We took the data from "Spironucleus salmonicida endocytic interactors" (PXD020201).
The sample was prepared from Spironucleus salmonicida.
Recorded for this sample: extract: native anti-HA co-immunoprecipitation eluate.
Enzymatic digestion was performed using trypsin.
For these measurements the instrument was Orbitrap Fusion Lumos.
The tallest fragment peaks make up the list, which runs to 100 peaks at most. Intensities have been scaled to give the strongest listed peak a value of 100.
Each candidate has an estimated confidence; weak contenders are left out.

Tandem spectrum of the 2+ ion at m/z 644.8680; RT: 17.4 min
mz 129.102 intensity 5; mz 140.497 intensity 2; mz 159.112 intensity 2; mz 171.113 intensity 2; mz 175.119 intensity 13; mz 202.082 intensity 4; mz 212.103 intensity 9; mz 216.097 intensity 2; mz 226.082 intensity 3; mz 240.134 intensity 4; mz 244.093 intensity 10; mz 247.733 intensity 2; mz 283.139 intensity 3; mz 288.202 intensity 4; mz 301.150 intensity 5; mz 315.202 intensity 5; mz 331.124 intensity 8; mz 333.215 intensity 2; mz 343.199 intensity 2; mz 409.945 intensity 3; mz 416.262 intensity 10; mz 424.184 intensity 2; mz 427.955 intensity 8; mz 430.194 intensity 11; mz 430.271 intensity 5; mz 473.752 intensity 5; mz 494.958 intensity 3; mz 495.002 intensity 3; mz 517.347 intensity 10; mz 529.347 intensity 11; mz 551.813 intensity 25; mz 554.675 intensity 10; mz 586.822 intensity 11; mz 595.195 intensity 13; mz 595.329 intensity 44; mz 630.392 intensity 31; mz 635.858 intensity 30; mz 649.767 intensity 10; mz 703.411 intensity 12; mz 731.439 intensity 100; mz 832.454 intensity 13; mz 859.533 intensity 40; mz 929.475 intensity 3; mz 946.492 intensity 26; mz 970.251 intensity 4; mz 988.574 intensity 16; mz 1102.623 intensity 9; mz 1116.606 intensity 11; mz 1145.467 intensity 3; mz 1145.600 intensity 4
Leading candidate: VSNEKTTLQIR (fairly confident)
Elemental formula: C54H97N17O19 | Calculated mass: 1287.7147 Da | Error: +5.3 ppm | Explained intensity: 70% | Bond coverage: 10 of 10 | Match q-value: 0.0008 | Protein: Chaperone protein DnaJ (SS50377_18571, V6LF16) | Species: Spironucleus salmonicida | Neutral mass: 1287.721 Da | Order taken from the database: none
Ions assigned: 159.11 -> a2, 175.12 -> y1, 202.08 -> internal-SN, 216.10 -> internal-NE-CO, 226.08 -> internal-NE-H2O, 244.09 -> internal-NE, 283.14 -> b3-H2O, 288.20 -> y2, 301.15 -> b3, 331.12 -> internal-SNE, 343.20 -> internal-TLQ, 416.26 -> y3, 430.19 -> b4, 430.27 -> y7++, 529.35 -> y4, 551.81 -> y9++, 586.82 -> y10-NH3++, 595.33 -> y10++, 630.39 -> y5, 635.86 -> precursor-H2O++, 731.44 -> y6, 859.53 -> y7, 988.57 -> y8, 1102.62 -> y9